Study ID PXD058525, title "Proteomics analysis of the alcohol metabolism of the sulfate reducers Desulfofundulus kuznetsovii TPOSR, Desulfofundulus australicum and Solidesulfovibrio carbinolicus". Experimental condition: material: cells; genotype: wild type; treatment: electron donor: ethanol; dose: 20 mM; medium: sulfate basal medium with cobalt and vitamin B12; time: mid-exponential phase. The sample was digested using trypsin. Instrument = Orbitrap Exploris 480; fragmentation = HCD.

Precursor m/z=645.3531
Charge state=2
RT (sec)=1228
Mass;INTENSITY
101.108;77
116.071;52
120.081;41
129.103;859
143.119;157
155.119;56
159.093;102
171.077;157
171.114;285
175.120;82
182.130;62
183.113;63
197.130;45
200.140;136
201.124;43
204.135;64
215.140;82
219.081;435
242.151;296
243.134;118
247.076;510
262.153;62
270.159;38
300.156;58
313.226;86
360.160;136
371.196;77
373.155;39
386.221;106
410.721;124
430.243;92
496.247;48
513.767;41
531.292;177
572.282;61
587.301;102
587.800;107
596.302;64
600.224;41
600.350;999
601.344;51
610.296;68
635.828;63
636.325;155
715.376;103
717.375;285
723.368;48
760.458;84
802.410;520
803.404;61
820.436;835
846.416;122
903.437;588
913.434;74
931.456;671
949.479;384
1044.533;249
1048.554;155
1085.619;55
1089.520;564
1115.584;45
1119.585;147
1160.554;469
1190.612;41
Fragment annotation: y_1+ +R 175.120 | y_4+ +GYT 496.247 | y_5+ +N 610.296 | y_7+ +PL 820.436 | y_7++ 410.721 | y_8+ +E 949.479 | y_9+ +V 1048.554 | y_10+ +A 1119.585 | y_11+ +A 1190.612 | b_2+ +VA 171.114 | b_3+ +A 242.151 | b_11+ 1115.584 | y_7-NH3+ 803.404 | y_8-H2O+ 931.456 | y_11-NH3++ 587.301 | a_2+ 143.119 | AVE internal 300.156 | AAVE internal 371.196 | y_11-NH3++ isotope 587.800
Best candidate: VAAVEPLNGYTR, 0.99
Elemental formula: C57H92N16O18; Calculated mass: 1288.6776 Da; Error: +10.9 ppm; Intensity explained: 31%; Backbone bonds with an ion: 8 of 11; Source protein: P-type Zn(2+) transporter (C3Y92_13005, A0A4P6HN86); Precursor neutral mass: 1288.692 Da; Residues whose order the peaks leave open: P6-L7, G9-T11
Likely co-fragmented peptide: KAWGEWTASRP (2+, m/z 644.83): y_1+ 116.071 | b_2+ 200.140 | b_3+ 386.221 | y_4+ 430.243 | y_5+ 531.292 | b_5+ 572.282 | y_6+ 717.375 | y_7+ 846.416 | y_8+ 903.437 | y_9+ 1089.520 | y_10+ 1160.554